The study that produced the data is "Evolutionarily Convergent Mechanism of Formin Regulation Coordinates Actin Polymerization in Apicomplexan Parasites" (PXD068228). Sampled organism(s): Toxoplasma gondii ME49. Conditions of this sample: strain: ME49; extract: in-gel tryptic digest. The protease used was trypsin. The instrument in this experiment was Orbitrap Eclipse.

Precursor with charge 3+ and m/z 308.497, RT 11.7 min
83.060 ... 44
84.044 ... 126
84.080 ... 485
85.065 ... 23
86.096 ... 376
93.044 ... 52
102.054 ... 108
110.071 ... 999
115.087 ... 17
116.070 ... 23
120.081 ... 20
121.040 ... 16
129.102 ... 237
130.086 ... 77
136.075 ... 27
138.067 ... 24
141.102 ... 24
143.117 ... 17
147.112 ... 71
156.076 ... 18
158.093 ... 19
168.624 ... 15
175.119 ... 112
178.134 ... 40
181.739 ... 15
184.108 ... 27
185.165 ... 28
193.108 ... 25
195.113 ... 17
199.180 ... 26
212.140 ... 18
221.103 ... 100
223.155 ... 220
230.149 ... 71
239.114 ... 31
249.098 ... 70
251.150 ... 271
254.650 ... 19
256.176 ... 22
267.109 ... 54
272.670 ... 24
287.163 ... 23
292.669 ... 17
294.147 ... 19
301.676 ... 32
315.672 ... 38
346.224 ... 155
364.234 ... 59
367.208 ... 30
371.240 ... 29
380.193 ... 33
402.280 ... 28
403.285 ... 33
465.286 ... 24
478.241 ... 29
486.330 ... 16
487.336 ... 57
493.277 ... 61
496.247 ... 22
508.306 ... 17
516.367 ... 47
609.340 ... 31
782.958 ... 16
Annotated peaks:
* 84.044 = imm. E-H2O
* 84.080 = imm. K-NH3
* 86.096 = imm. L/I
* 102.054 = imm. E
* 110.071 = imm. H
* 129.102 = y1-H2O
* 130.086 = y1-NH3
* 147.112 = y1
* 223.155 = a2
* 230.149 = y2-CH4SO
* 239.114 = internal-EH-CO
* 249.098 = internal-EH-H2O
* 251.150 = b2
* 267.109 = internal-EH
* 287.163 = parent-CH4SO^3
* 294.147 = y2
* 315.672 = b5^2
* 346.224 = b3-H2O
* 364.234 = b3
* 367.208 = y3-CH4SO
* 380.193 = internal-LEH
* 493.277 = b4
* 496.247 = y4-CH4SO
Best match: HLLEHM(ox)K [0.99]
Molecular formula: C40H66N12O11S; Calculated mass: 922.4695 Da; Matched intensity: 75%; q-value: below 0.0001